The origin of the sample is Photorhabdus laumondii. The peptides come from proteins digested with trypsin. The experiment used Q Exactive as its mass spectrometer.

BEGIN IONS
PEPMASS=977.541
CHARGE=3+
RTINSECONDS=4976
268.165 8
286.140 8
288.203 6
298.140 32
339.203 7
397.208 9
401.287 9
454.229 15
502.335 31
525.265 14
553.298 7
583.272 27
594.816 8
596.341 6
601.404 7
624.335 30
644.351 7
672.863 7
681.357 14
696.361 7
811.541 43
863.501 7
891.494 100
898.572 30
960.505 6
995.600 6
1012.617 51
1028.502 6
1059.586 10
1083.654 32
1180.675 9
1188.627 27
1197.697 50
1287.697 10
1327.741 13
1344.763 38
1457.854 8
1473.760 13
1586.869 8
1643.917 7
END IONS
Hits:
- APVAGEVGPIPAEVGELFNANSPLVTLIR - 0.99
Molecular formula: C133H216N34O40
Calculated mass: 2929.5913 Da
Matched intensity: 87%
Bond coverage: 19 of 28
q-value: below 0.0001
Order not fixed by the main ion series: A1-V3, G5-E6, P9-I10, P11-A12, G15-E16, L17-F18, P23-L24, I28-R29
Annotation:
b10 891.49
y9 1012.62
y11 1197.70
y7 811.54
y10 1083.65
int PAE 298.14
y4 502.34
b7 624.34
y8 898.57
int PAEVGE 583.27
b13 1188.63
int PVAGE 454.23
b6 525.27
b8 681.36
y12-NH3 1327.74
b16 1473.76
b12 1059.59
b14 1287.70
y3 401.29
y11-NH3 1180.68
int PAEV 397.21
b3 268.17
int GEV 286.14
y13 1457.85
y15 1643.92
a10 863.50
int PVAGEV 553.30
y5 601.40
b4 339.20
y2 288.20
a7 596.34